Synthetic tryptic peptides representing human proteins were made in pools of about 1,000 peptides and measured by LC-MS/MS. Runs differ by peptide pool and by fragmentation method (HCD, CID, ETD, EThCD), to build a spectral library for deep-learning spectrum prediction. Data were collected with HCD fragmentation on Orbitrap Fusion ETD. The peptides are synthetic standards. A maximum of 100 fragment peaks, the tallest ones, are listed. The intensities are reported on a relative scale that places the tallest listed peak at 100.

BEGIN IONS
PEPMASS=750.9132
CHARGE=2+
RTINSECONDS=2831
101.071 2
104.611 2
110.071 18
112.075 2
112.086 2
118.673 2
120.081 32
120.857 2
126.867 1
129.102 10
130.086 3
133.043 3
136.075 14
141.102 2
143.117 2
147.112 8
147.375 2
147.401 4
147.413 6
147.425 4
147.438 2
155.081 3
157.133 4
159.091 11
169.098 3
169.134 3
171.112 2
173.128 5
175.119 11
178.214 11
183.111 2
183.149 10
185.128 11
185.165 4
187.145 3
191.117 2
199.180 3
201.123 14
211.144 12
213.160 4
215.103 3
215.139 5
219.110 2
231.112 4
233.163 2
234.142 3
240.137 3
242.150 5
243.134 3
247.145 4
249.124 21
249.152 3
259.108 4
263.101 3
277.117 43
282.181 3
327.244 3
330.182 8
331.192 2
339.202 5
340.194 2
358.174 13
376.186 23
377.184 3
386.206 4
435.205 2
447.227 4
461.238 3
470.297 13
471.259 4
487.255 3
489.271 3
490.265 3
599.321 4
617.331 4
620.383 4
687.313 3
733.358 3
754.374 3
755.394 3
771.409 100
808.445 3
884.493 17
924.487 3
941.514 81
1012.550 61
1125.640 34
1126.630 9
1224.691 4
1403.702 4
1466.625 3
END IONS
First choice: EFVLAGLPNLNSAR 0.99
Molecular formula: C67H109N19O20
Precursor error: +1.5 ppm
Precursor neutral mass: 1499.812 Da
Termini: one end was not made by the enzyme
Order taken from the database: E1-F2, P8-N9, N11-A13
Peak identities: y1 175.12; y4 447.23; y7 771.41; y7++ 386.21; y8 884.49; y9++ 471.26; y10 1012.55; y11 1125.64; y12 1224.69; b2 277.12; b3 376.19; b4 489.27; b6 617.33; b9 941.51; y7-NH3 754.37; b2-H2O 259.11; b3-H2O 358.17; b6-H2O 599.32; b9-NH3 924.49; a2 249.12; int(GL-CO) 143.12; int(LA-CO) 157.13; int(GL) 171.11; int(LP-CO) 183.15; int(LA) 185.13; int(VL-CO) 185.17; int(LP) 211.14; int(VL) 213.16; int(LAG) 242.15; int(FV) 247.15; int(AGLP) 339.20; imm R-NH3 112.09; imm F 120.08; b3 isotope 377.18; y11 isotope 1126.63